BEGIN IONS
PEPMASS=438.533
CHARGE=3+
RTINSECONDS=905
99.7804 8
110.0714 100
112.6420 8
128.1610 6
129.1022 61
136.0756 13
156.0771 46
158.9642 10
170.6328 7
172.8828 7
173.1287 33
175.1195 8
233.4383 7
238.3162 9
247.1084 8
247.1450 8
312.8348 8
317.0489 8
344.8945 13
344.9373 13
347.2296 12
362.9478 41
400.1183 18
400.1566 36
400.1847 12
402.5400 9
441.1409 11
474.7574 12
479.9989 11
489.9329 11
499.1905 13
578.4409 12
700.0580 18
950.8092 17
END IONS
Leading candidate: KYTVADHNNDH
Estimated probability: 60%
Precursor neutral mass: 1312.577 Da
Peaks accounted for: H immonium 110.0714 | Y immonium 136.0756 | y(1) 156.0771 | y(4) 499.1905

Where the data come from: The sample was sourced from Schistosoma mansoni. Recorded for this sample: material: esophageal fragment; time: adult, 45 days after mouse infection. Digestion: trypsin.